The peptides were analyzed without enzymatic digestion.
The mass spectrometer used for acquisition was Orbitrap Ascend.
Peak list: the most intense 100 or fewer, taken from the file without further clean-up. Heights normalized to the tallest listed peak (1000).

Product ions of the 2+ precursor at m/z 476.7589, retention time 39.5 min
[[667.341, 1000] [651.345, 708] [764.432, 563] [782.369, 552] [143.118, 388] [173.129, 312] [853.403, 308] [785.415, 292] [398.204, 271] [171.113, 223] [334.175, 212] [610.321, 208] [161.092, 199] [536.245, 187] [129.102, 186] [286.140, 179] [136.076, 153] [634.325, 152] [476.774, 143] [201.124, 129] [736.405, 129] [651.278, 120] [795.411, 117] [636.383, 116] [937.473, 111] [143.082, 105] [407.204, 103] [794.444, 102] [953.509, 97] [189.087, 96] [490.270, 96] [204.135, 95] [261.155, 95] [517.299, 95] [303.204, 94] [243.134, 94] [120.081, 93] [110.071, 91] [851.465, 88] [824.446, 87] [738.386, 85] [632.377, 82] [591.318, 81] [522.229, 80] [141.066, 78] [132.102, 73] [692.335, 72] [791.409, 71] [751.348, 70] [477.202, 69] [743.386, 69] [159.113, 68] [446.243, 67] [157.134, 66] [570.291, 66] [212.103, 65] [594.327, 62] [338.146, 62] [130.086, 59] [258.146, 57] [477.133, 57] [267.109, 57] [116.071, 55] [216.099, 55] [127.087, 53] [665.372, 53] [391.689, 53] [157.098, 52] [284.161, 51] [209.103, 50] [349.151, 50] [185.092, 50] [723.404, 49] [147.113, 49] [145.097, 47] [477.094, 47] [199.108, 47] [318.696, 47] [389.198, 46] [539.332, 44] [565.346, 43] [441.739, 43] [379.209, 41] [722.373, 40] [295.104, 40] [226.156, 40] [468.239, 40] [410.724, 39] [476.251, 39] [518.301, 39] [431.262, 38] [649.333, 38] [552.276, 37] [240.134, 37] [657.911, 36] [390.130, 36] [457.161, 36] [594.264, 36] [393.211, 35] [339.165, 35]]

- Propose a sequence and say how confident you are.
  TSLGYQVGK
Confidence: confident

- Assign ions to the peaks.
  129.102 (y1-H2O), 130.086 (y1-NH3), 136.076 (imm Y), 147.113 (y1), 161.092 (a2), 189.087 (b2), 204.135 (y2), 240.134 (SLG-H2O internal), 258.146 (SLG internal), 284.161 (b3-H2O), 303.204 (y3), 334.175 (LGY internal), 349.151 (GYQ internal), 431.262 (y4), 594.327 (y5), 634.325 (y6-NH3), 651.345 (y6), 764.432 (y7), 851.465 (y8)

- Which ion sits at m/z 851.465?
  It is y8 at m/z 851.465: the last 8 residues (SLGYQVGK), charge 1+.